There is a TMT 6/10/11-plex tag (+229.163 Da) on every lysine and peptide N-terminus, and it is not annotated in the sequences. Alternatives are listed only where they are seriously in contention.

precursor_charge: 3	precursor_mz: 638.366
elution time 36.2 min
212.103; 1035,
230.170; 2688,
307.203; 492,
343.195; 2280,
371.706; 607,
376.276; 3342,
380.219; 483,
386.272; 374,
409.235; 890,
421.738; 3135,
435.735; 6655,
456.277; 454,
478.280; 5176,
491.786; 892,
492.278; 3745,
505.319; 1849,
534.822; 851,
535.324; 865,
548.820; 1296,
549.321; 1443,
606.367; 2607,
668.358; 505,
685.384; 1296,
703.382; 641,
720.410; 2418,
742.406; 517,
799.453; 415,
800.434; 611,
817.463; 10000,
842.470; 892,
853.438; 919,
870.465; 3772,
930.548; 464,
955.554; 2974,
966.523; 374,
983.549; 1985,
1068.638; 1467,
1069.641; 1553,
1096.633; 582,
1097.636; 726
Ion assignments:
- 212.103: internal-PN
- 230.170: intact tag
- 343.195: b4^2+
- 371.706: b5^2+
- 376.276: y1
- 386.272: b1
- 409.235: y5^2+
- 435.735: b6^2+
- 456.277: b2-NH3
- 492.278: b7^2+
- 505.319: y2
- 548.820: b8^2+
- 549.321: b8^2+ 13C
- 606.367: y3
- 668.358: b4-NH3
- 685.384: b4
- 703.382: y4-NH3
- 720.410: y4
- 742.406: b5
- 799.453: y5-H2O
- 800.434: y5-NH3
- 817.463: y5
- 842.470: a6
- 853.438: b6-NH3
- 870.465: b6
- 930.548: y6
- 955.554: a7
- 966.523: b7-NH3
- 983.549: b7
- 1068.638: a8
- 1069.641: a8 13C
- 1096.633: b8
- 1097.636: b8 13C
Peptide call: RSPDGQIIPNTEK
Confidence: 99%
Close rivals: none found
Mods: only the fixed ones | Molecular formula: C77[13C]8H143N21[15N]2O26 | Share of listed intensity explained: 84% | Backbone bonds with an ion: 10 of 12 | Taxon: Drosophila melanogaster | Observed mass: 1912.076 Da | Stretches of unproven order: S2-D4

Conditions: Biological source: Drosophila melanogaster. Sample conditions: run type: fraction series; strain: w1118; material: thorax (skeletal muscle), male; mixed conditions: age 1 week and 8 weeks; fraction: 14. The digest was prepared with trypsin. Fragment spectra were generated by HCD and measured on Orbitrap Fusion.